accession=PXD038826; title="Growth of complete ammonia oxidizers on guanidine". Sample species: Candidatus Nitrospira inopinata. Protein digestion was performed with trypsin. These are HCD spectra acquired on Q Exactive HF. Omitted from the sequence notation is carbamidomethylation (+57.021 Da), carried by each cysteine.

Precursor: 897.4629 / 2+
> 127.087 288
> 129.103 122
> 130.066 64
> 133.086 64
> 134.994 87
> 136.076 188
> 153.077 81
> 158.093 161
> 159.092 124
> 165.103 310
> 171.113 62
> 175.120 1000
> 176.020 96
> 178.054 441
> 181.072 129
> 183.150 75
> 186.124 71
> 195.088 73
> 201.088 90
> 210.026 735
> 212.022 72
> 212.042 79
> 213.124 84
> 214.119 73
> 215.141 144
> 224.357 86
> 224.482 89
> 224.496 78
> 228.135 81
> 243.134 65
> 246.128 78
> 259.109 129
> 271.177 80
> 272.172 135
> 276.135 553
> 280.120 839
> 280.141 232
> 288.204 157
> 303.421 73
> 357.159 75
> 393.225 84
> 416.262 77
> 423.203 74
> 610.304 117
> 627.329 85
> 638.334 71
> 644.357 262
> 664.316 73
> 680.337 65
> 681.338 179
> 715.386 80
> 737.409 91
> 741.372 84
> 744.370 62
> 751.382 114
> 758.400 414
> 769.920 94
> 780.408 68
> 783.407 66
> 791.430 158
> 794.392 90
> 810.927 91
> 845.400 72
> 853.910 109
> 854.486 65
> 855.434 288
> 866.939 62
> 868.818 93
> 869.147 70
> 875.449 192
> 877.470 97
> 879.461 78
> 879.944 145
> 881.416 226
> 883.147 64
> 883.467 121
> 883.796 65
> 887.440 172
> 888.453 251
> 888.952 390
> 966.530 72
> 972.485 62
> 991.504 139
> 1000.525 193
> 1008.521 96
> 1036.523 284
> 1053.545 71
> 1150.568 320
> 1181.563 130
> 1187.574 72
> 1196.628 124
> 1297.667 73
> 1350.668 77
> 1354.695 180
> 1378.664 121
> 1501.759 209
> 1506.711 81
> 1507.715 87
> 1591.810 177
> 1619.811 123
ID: FQFGTGRLENPMQIR (confidence 0.99)
Explained intensity: 41%
Cleavages seen: 9 of 14
Source protein: Large ribosomal subunit protein uL29 (rpmC, A0A0S4KU55)
Species: Candidatus Nitrospira
Stretches of unproven order: F1-Q2, G4-R7, P11-M12
Fragment assignments:
y1-NH3 158.09
y1 175.12
b2-NH3 259.11
y2-NH3 271.18
b2 276.14
y2 288.20
internal PMQ 357.16
y3 416.26
b3 423.20
y5-NH3 627.33
y5 644.36
y6-NH3 741.37
y13-NH3 2+ 751.38
y6 758.40
b7 794.39
y7 887.44
parent-H2O 2+ 888.45
parent-NH3 2+ 888.95
y8 1000.53
b9 1036.52
b10 1150.57
y10-NH3 1196.63
y11-NH3 1297.67
a12 1350.67
y12-NH3 1354.70
b12 1378.66
y13-NH3 1501.76
b13 1506.71
b13 isotope 1507.72
a14 1591.81
b14 1619.81